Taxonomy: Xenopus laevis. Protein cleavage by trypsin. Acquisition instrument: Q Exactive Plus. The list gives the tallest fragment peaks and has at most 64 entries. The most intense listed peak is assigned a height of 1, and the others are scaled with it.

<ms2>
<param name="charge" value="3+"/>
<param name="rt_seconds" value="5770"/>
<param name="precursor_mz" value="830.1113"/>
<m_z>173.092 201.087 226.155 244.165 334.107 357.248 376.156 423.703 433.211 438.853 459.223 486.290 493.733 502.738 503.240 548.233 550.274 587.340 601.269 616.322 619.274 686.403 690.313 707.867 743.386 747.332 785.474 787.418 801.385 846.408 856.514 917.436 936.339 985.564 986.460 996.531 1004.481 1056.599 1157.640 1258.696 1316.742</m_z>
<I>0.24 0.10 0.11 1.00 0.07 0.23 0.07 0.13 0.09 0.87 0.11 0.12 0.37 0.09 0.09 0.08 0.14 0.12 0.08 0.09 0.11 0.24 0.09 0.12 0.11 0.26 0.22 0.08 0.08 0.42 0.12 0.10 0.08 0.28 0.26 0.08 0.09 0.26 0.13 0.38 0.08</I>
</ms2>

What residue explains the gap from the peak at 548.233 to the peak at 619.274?
Gap of 71.041 observed, consistent with residue mass 71.037 for alanine (A).

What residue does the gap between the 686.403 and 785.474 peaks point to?
They sit 99.071 apart, and that matches valine (V) (residue mass 99.068).

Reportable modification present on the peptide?
Yes, namely oxidation on M4.

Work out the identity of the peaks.
y2	244.17
b9	846.41
y12	1258.70
y9	985.56
b11-H2O	986.46
b8	747.33
y10	1056.60
y6	686.40
b2	173.09
y3	357.25
y7	785.47
y11	1157.64
y5	587.34
y4	486.29
y8	856.51
y2-H2O	226.16
b6	619.27
int. AE	201.09
b10	917.44
b7	690.31
b4	433.21
b11	1004.48
b5	548.23
b6-H2O	601.27
int. LM(ox)D	376.16
int. M(ox)DA	334.11

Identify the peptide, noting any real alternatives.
{"TALM(ox)DAAGVASLLTTAEAVVTEIPK": "firm"}

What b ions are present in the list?
b2, b4, b5, b6, b7, b8, b9, b10 and b11.

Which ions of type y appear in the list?
y2, y3, y4, y5, y6, y7, y8, y9, y10, y11 and y12.

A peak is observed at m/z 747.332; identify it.
At m/z 747.332: b8, corresponding to the first 8 residues (TALMDAAG), charge 1+.